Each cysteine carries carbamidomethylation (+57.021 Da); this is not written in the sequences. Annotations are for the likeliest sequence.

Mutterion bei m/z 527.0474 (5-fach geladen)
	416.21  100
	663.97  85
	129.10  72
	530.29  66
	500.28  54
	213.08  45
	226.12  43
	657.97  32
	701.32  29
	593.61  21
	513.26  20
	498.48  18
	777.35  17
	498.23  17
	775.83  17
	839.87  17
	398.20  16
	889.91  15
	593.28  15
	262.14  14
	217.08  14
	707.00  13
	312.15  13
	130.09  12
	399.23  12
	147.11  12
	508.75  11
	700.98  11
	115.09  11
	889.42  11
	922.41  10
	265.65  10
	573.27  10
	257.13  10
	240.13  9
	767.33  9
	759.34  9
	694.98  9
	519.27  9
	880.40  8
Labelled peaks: 416.21 = b4 | 663.97 = y16+++ | 129.10 = y1-H2O | 213.08 = internal-PD | 226.12 = internal-PQ | 593.61 = y14+++ isotope | 513.26 = b5 | 777.35 = y6 | 775.83 = y12++ | 839.87 = y13++ | 398.20 = b4-H2O | 889.91 = y14++ isotope | 593.28 = y14+++ | 262.14 = y2 | 217.08 = internal-TD | 312.15 = b6-H2O++ | 130.09 = y1-NH3 | 147.11 = y1 | 508.75 = y8-H2O++ | 889.42 = y14++ | 573.27 = y9-H2O++ | 257.13 = b5++ | 767.33 = y12-NH3++ | 759.34 = y6-H2O | 519.27 = y4 | 880.40 = y14-H2O++
Plausible peptides:
1) KTDAPQPDVKEEEEEKEEEKDK isolated at M+1, 80%
2) KTDAPQ[Deamidated]PDVKEEEEEKEEEKDK, 10%
From protein: Calnexin (CANX, P27824) | Taxon: Homo sapiens

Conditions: The origin of the sample is Homo sapiens. Proteolysis was carried out with trypsin. Precursors were fragmented using HCD.